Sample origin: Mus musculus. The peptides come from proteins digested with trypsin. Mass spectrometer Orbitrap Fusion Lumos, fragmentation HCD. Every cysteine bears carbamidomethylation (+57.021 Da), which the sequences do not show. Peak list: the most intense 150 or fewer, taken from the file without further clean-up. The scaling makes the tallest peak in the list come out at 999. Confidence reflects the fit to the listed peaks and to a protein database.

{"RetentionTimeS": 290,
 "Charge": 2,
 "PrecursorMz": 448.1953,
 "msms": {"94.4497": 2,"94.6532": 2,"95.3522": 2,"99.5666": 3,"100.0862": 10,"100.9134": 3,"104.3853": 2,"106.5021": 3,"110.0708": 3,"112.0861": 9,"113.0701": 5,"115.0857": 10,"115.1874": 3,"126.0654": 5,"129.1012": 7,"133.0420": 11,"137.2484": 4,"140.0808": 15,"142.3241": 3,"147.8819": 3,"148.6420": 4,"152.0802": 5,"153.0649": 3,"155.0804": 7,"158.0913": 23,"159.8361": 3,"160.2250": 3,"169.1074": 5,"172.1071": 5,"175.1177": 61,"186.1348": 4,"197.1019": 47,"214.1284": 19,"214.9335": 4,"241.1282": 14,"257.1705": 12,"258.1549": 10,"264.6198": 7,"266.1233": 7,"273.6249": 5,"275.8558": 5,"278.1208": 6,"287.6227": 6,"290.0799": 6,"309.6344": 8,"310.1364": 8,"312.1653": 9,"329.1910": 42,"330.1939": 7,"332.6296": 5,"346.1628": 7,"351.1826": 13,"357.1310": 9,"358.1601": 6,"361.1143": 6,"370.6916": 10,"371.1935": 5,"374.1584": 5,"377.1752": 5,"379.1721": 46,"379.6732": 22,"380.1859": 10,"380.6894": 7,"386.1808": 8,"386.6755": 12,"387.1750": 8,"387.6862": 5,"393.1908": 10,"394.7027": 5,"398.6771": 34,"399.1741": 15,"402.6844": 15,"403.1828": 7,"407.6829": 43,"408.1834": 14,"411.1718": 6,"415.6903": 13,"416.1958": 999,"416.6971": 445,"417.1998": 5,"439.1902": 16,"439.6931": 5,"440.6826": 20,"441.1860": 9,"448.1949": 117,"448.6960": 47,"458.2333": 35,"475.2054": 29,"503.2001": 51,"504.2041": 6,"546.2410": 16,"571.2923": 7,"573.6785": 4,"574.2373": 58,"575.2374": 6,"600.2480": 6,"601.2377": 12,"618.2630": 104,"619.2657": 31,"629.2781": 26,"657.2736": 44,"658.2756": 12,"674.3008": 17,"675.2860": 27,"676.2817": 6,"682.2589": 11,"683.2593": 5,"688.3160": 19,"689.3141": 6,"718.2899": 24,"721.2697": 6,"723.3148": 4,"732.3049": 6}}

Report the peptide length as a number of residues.
Residues: 7.

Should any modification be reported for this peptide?
Yes. Modification(s): oxidation on M6.

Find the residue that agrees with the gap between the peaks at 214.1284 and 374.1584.
They sit 160.0300 apart, and that matches cysteine (C) with carbamidomethylation (residue mass 160.0306).

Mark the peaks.
175.12 (y1) | 393.19 (y3) | 682.26 (y5) | 214.13 (b2) | 374.16 (b3) | 503.20 (b4) | 574.24 (b5) | 287.62 (b5(2+)) | 721.27 (b6) | 158.09 (y1-NH3) | 258.15 (y2-CH4SO) | 329.19 (y3-CH4SO) | 458.23 (y4-CH4SO) | 618.26 (y5-CH4SO) | 332.63 (y5-H2O(2+)) | 411.17 (y6-NH3(2+)) | 197.10 (b2-NH3) | 357.13 (b3-NH3) | 657.27 (b6-CH4SO) | 186.13 (a2) | 346.16 (a3) | 475.21 (a4) | 546.24 (a5) | 416.20 (precursor-CH4SO(2+)) | 439.19 (precursor-H2O(2+)) | 448.19 (precursor(2+)) | 112.09 (imm(R-NH3)) | 133.04 (imm(C(cam))) | 330.19 (y3-CH4SO M+1) | 416.70 (precursor-CH4SO(2+) M+1) | 417.20 (precursor-CH4SO(2+) M+2) | 439.69 (precursor-H2O(2+) M+1) | 448.70 (precursor(2+) M+1) | 504.20 (b4 M+1) | 575.24 (b5 M+1) | 619.27 (y5-CH4SO M+1) | 658.28 (b6-CH4SO M+1) | 683.26 (y5 M+1)

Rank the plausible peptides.
GRCEAM(ox)R
Match confidence: good, 95%

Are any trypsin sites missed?
n = 1; after R2.

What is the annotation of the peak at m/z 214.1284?
The ion at m/z 214.1284 is b2, corresponding to the first 2 residues (GR), charge 1+.